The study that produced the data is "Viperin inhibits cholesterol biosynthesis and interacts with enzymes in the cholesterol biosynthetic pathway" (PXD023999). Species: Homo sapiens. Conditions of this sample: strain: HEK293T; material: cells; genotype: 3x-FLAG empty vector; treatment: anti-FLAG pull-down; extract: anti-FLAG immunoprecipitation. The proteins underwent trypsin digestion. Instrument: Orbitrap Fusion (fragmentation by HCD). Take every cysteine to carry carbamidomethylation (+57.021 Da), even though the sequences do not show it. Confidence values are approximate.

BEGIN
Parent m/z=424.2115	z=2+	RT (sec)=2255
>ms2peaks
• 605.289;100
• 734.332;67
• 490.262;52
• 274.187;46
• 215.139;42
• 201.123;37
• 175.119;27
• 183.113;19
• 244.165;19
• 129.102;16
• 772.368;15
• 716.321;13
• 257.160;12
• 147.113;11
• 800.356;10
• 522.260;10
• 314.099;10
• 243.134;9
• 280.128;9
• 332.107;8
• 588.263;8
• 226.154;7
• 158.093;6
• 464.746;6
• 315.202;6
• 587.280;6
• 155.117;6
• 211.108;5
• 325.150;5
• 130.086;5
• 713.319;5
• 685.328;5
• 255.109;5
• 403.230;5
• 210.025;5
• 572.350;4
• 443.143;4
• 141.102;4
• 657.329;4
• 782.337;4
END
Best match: LEDSEVR (99%)
PTMs: none
Elemental formula: C34H58N10O15
Explained intensity: 65%
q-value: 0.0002
From protein: Cell cycle and apoptosis regulator protein 2 (CCAR2, Q8N163)
Location: 668-674
Species: Homo sapiens
Residues whose order the peaks leave open: none
Ion assignments: 158.093 -> y1-NH3+; 175.119 -> y1+; 215.139 -> a2+; 243.134 -> b2+; 257.160 -> y2-NH3+; 274.187 -> y2+; 314.099 -> int EDS-H2O; 332.107 -> int EDS; 403.230 -> y3+; 490.262 -> y4+; 587.280 -> y5-H2O+; 588.263 -> y5-NH3+; 605.289 -> y5+; 716.321 -> y6-H2O+; 734.332 -> y6+